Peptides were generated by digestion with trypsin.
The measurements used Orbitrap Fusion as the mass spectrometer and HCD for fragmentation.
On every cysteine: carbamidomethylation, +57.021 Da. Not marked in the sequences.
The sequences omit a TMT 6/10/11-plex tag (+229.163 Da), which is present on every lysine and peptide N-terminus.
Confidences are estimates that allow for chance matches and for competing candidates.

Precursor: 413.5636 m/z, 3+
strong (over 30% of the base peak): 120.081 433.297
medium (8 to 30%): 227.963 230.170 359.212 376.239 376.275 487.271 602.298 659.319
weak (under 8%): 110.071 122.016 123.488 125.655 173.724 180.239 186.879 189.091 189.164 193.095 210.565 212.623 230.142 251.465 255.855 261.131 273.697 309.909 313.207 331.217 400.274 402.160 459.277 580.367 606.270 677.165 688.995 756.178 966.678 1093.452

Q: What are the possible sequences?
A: EQDGFGK [0.99]

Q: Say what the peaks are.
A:
120.081 → immonium F
230.170 → intact tag
331.217 → a1
359.212 → b1
376.275 → y1
433.297 → y2
459.277 → a2
487.271 → b2
580.367 → y3
602.298 → b3
659.319 → b4

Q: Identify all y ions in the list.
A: y1, y2 and y3.

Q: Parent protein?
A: Vitellogenin-3 (Yp3, P06607), residues 368 to 374 (other genes whose proteins hold it: 1).

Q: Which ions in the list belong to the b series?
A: b1, b2, b3 and b4.

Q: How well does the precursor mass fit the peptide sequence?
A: Calc. m/z 413.5642, error -1.5 ppm.